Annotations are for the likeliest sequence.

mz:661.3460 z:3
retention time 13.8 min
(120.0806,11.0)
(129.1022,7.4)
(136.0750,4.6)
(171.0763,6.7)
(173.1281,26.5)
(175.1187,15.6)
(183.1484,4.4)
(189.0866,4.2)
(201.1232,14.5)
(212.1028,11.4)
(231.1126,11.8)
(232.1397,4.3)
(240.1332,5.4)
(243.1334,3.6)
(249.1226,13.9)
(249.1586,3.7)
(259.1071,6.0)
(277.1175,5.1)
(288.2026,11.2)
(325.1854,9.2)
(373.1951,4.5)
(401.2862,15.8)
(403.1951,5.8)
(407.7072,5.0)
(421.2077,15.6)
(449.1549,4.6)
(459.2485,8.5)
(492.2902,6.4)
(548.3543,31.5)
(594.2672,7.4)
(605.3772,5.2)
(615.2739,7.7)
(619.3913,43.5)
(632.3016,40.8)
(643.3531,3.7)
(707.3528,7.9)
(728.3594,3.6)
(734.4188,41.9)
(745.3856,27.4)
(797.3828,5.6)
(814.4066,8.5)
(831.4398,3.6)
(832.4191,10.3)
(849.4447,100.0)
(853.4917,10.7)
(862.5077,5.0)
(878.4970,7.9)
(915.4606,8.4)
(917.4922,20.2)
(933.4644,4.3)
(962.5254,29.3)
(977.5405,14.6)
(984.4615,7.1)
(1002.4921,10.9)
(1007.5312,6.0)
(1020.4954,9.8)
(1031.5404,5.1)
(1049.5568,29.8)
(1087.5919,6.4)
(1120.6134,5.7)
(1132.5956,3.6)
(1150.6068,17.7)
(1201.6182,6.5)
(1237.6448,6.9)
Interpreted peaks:
ion	m/z
y1	175.1187
y2	288.2026
y3	401.2862
y4	548.3543
y5	619.3913
y6	734.4188
y7	849.4447
y8	962.5254
y9	1049.5568
y10	1150.6068
y11	1237.6448
b3	421.2077
b5	632.3016
b6	745.3856
b6++	373.1951
b7	832.4191
b8	933.4644
b9	1020.4954
y7-H2O	831.4398
y9-H2O	1031.5404
y10-H2O	1132.5956
b2-H2O	240.1332
b3-H2O	403.1951
b5-NH3	615.2739
b6-NH3	728.3594
b7-H2O	814.4066
b7-H2O++	407.7072
b8-H2O	915.4606
b9-H2O	1002.4921
ST-H2O internal	171.0763
LS-CO internal	173.1281
ST internal	189.0866
LS internal	201.1232
PN internal	212.1028
PNL internal	325.1854
imm(F)	120.0806
imm(Y)	136.0750
Best match: KEYPNLSTSLDDAFLLR (prob. 0.99)
Mods: none | Elemental formula: C89H140N22O29 | Precursor error: +0.3 ppm | Explained intensity: 75% | Backbone bonds with an ion: 13 of 16 | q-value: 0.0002 | Stretches of unproven order: K1-Y3, P4-N5

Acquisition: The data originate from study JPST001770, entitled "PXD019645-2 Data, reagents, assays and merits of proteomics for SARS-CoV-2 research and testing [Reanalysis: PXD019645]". enzyme=trypsin. The instrument in this experiment was Orbitrap Fusion Lumos.